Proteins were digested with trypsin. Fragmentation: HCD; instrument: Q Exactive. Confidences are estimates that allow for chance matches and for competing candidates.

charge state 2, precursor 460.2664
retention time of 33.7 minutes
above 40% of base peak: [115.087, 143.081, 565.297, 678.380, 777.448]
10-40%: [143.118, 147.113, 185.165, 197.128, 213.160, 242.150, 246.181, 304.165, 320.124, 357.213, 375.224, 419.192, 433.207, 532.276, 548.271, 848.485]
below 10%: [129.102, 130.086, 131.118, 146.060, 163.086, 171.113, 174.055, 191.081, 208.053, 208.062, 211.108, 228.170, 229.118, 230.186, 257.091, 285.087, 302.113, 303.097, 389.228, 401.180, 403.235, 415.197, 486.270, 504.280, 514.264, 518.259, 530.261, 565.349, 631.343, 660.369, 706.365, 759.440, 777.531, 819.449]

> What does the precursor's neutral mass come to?
918.518 Da, from (m/z − 1.00728) × 2.

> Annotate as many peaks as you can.
y1 (147.11), y2 (246.18), y3 (375.22), y4 (565.30), y5 (678.38), y6 (777.45), y6^2 (389.23), y7 (848.49), b2 (143.08), b3 (242.15), y1-18 (129.10), y1-17 (130.09), y2-18 (228.17), y3-18 (357.21), y4-17 (548.27), y5-18 (660.37), y6-18 (759.44), a2 (115.09), int(AV-28) (143.12), int(AV) (171.11), int(VL-28) (185.17), int(EV-18) (211.11), int(VL) (213.16), int(EV) (229.12), int(W(kyn)E-18) (302.11), int(LW(kyn)) (304.17), int(W(kyn)E) (320.12), int(W(kyn)EV-18) (401.18), int(VLW(kyn)) (403.24), int(LW(kyn)E-18) (415.20), int(W(kyn)EV) (419.19), int(LW(kyn)E) (433.21), int(VLW(kyn)E) (532.28)

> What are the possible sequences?
1. AAVLW(kyn)EVK | 90%